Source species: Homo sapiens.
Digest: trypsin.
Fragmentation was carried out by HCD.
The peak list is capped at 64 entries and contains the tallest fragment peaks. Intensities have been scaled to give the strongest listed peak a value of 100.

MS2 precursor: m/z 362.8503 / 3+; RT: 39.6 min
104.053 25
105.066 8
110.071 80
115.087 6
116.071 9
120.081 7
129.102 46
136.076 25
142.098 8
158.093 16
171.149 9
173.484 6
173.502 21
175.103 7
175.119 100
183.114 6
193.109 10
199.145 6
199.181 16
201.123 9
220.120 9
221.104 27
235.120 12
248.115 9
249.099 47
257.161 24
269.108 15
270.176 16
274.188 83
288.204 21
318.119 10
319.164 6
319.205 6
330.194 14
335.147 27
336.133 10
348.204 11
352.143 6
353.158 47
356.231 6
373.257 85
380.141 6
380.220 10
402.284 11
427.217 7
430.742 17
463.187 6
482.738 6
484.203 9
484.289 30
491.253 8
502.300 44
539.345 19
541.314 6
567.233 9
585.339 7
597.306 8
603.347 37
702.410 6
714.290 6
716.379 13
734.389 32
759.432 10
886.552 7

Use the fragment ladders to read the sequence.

Taking the precursor at m/z 362.8503 with its charge of 3+, we get a neutral mass of 1085.529 Da.

y series, C-terminal residue first, counted from water plus a proton (19.018):
y1 175.119: +156.101 = R
y2 274.188: +99.069 = V
y3 373.257: +99.069 = V
y4 502.300: +129.043 = E
y5 603.347: +101.047 = T
y6 734.389: +131.042 = M
Spacing between the final y ion and MH+: 352.15 = a stretch of undetermined residues

b ladder, read from the N-terminal end, beginning with a proton (1.007):
b? 353.158: +352.151 = a stretch of undetermined residues
b? 484.203: +131.045 = M
b? 714.290: +230.087 = a mass that would fit E + T
Beyond the last b ion, up to the whole peptide (MH+, less water): 354.24 = a stretch of undetermined residues

That gives <gap 352.151>MTEVVR; these steps do not settle the rest.

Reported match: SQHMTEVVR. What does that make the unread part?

352.151: SQH, 352.150 by calculation
Peptide mass: 1085.529 Da (calculated).

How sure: high, 99%
Peak identities: 175.119 y1, 373.257 y3, 274.188 y2, 110.071 H immonium, 353.158 b3, 502.300 y4, 603.347 y5, 734.389 y6, 484.289 y4-H2O, 335.147 b3-H2O, 104.053 M immonium, 257.161 y2-NH3, 158.093 y1-NH3, 269.108 internal-HM, 716.379 y6-H2O, 336.133 b3-NH3, 567.233 b5-H2O, 484.203 b4, 171.149 internal-VV-CO, 491.253 y8-H2O^2+, 585.339 y5-H2O, 199.145 internal-VV, 714.290 b6, 356.231 y3-NH3